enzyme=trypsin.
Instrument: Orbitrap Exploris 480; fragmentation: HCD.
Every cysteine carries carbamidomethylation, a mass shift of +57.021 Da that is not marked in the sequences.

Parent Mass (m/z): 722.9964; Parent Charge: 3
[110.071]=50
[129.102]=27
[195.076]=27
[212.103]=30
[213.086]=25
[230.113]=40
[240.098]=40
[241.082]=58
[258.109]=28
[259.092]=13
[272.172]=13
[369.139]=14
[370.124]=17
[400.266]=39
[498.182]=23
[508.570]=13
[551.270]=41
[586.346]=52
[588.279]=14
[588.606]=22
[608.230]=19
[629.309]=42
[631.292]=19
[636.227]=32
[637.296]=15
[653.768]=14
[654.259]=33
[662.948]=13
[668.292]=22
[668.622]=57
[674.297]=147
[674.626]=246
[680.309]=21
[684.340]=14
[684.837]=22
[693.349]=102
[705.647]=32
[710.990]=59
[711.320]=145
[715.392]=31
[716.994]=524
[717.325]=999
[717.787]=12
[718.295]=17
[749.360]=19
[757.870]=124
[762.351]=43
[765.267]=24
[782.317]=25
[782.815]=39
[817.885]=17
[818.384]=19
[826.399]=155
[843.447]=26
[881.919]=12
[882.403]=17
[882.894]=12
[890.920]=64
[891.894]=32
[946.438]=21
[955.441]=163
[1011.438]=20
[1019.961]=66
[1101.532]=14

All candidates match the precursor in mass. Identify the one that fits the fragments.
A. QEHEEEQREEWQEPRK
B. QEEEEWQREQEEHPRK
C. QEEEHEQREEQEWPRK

Chosen: C (QEEEHEQREEQEWPRK). Match counts for b and y ions: 10 for A, 6 for B and 13 for C.

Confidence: 99%
Interpreted peaks:
400.27 → y3
586.35 → y4
715.39 → y5
843.45 → y6
1101.53 → y8
551.27 → y8++
693.35 → y10++
757.87 → y11++
826.40 → y12++
890.92 → y13++
955.44 → y14++
637.30 → y14+++
1019.96 → y15++
680.31 → y15+++
258.11 → b2
129.10 → y1-H2O
684.34 → y10-H2O++
684.84 → y10-NH3++
749.36 → y11-NH3++
817.89 → y12-NH3++
881.92 → y13-H2O++
882.40 → y13-NH3++
946.44 → y14-H2O++
240.10 → b2-H2O
241.08 → b2-NH3
369.14 → b3-H2O
370.12 → b3-NH3
498.18 → b4-H2O
636.23 → b5-NH3
765.27 → b6-NH3
653.77 → b10-H2O++
654.26 → b10-NH3++
718.30 → b11-NH3++
782.32 → b12-H2O++
782.82 → b12-NH3++
230.11 → a2
716.99 → precursor-H2O+++
717.33 → precursor-NH3+++
259.09 → internal-EE
110.07 → immonium H
818.38 → y12-NH3++ iso1